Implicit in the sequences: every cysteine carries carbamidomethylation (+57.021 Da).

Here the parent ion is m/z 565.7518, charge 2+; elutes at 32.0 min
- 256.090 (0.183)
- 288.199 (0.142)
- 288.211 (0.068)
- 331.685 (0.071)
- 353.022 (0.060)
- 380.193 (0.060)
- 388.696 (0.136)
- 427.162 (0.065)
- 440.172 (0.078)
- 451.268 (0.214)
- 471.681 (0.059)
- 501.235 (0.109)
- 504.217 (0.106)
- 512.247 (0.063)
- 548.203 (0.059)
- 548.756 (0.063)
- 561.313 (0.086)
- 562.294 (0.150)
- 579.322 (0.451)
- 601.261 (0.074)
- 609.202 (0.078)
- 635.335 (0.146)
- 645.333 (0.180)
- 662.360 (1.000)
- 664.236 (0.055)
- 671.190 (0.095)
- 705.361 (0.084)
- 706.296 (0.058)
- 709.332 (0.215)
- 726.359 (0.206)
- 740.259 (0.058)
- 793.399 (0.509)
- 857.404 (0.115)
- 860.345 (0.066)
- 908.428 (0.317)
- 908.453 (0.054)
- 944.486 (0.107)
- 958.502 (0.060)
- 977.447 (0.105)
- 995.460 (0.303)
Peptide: ASDMM[+15.9949]QYLR [99%]
Mods: oxidation on M5; Chemical formula: C46H75N13O16S2; Intensity explained: 64%; Backbone bonds with an ion: 5 of 8; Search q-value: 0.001; Order taken from the database: A1-D3, L8-R9
Identified fragments: y5-CH4SO at 662.360, y6-CH4SO at 793.399, y4 at 579.322, y7-CH4SO at 908.428, y8-CH4SO at 995.460, y5-NH3 at 709.332, y3 at 451.268, y5 at 726.359, b3-H2O at 256.090, y4-NH3 at 562.294, y2 at 288.199, y6 at 857.404, y4-H2O at 561.313

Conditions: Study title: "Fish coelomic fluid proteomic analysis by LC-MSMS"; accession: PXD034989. Peptides were generated by digestion with trypsin. The spectra were recorded on timsTOF Pro.